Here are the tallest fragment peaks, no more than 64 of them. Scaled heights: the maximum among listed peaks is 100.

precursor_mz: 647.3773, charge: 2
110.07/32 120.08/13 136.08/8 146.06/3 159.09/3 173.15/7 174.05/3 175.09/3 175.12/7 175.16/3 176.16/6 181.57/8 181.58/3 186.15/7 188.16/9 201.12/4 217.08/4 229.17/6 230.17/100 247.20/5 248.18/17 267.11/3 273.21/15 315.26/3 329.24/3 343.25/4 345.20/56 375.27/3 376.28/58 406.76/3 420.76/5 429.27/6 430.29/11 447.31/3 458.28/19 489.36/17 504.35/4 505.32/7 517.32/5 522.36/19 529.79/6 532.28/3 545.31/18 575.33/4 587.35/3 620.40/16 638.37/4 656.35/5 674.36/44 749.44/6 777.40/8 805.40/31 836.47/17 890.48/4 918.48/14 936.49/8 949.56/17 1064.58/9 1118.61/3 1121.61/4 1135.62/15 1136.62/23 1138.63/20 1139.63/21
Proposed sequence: [TMT6plex]-DLSQ[Deamidated]MLK[TMT6plex]
Posterior probability: 0.90
Could also be: [TMT6plex]-DLSQ[Deamidated]MIK[TMT6plex] - 0.10
The I/L forms fit the peaks equally well.
Calculated mass: 1292.7416 Da
Share of listed intensity explained: 58%
Backbone bonds with an ion: 6 of 6
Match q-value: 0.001
Peak assignments (top candidate): 201.12 -> internal LS | 217.08 -> internal SQ[Deamidated] | 230.17 -> tag ion | 345.20 -> b1+ | 376.28 -> y1+ | 430.29 -> a2+ | 458.28 -> b2+ | 489.36 -> y2+ | 517.32 -> a3+ | 545.31 -> b3+ | 620.40 -> y3+ | 638.37 -> parent-H2O++ | 656.35 -> b4-H2O+ | 674.36 -> b4+ | 749.44 -> y4+ | 777.40 -> a5+ | 805.40 -> b5+ | 836.47 -> y5+ | 890.48 -> a6+ | 918.48 -> b6+ | 949.56 -> y6+

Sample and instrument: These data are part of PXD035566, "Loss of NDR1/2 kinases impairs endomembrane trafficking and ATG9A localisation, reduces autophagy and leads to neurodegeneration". Source organism: Mus musculus. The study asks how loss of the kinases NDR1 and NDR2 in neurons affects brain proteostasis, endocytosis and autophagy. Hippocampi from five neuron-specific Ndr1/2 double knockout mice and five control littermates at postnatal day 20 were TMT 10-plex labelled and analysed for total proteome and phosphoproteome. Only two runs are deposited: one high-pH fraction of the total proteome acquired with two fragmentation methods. The sample: strain: C57BL/6J background; material: hippocampus; time: postnatal day 20; extract: total proteome (phospho-enrichment flow-through), high-pH reversed-phase fraction; tmt mix: 5 control and 5 Ndr1/2 double knockout hippocampi; fraction: high-pH fraction 4. Proteolysis: trypsin. Mass spectrometer Orbitrap Eclipse, fragmentation HCD.